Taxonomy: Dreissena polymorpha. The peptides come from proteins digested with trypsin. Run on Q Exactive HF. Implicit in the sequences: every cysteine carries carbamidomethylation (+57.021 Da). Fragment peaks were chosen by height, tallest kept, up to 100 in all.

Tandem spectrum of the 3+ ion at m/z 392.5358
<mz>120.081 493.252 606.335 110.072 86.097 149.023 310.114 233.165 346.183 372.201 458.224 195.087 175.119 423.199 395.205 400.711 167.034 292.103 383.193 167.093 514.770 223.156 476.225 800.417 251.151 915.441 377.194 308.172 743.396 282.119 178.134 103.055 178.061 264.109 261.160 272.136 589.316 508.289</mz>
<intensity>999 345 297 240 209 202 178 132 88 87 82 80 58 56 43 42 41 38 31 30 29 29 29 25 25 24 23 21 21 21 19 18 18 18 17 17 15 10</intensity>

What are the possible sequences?
FLDGHLFGNR [99%]

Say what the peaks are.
[(175.119, "y1"), (346.183, "y3"), (493.252, "y4"), (606.335, "y5"), (743.396, "y6"), (372.201, "y6++"), (800.417, "y7"), (400.711, "y7++"), (915.441, "y8"), (458.224, "y8++"), (514.770, "y9++"), (261.160, "b2"), (272.136, "y2-NH3"), (476.225, "y4-NH3"), (589.316, "y5-NH3"), (233.165, "a2"), (167.093, "int GH-CO"), (195.087, "int GH"), (223.156, "int HL-CO"), (251.151, "int HL"), (308.172, "int GHL"), (310.114, "int DGH"), (423.199, "int LDGH"), (86.097, "imm. L/I"), (110.072, "imm. H"), (120.081, "imm. F")]

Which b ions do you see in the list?
b2.

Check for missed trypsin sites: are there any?
No, none.

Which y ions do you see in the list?
y1, y3, y4, y5, y6, y7, y8 and y9.

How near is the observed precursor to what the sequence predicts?
m/z calculated: 392.5367. Resulting error: -2.4 ppm.